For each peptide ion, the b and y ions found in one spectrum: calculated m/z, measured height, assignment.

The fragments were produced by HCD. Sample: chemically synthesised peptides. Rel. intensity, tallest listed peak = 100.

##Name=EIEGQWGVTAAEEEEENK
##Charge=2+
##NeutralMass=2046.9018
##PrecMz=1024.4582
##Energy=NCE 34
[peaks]
(147.11 19) y1
(243.13 39) b2
(261.16 36) y2
(390.20 19) y3
(519.24 33) y4
(557.26 17) b5
(648.28 36) y5
(743.34 14) b6
(777.33 42) y6
(800.36 10) b7
(899.43 9) b8
(906.37 25) y7
(977.41 67) y8
(1048.44 49) y9
(1149.49 100) y10
(1248.56 28) y11
(1305.58 98) y12
(1491.66 59) y13
(1676.74 9) y15
//

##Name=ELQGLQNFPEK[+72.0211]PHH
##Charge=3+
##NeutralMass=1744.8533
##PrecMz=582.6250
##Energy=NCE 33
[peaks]
(156.08 29) y1
(243.13 8) b2
(293.14 8) y2
(371.19 5) b3
(390.19 48) y3
(408.70 25) y6^2
(428.21 7) b4
(482.24 3) y7^2
(541.30 5) b5
(590.30 11) y4
(669.36 4) b6
(688.34 3) y11^2
(719.35 11) y5
(783.40 5) b7
(816.40 100) y6
(963.47 8) y7
(1077.51 7) y8
//

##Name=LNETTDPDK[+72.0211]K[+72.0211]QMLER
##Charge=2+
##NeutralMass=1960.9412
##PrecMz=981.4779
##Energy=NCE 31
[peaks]
(175.12 24) y1
(228.13 61) b2
(304.16 13) y2
(357.18 22) b3
(417.25 22) y3
(458.22 11) b4
(548.29 20) y4
(559.27 1) b5
(596.31 4) y8^2
(644.83 44) y9^2
(674.30 4) b6
(676.34 26) y5
(702.35 1) y10^2
(752.87 5) y11^2
(773.36 4) b12^2
(876.46 20) y6
(886.38 2) b8
(1076.58 24) y7
(1086.49 4) b9
(1191.60 4) y8
(1286.61 1) b10
(1288.66 100) y9
(1403.68 30) y10
(1504.73 20) y11
(1605.78 14) y12
(1734.82 6) y13
//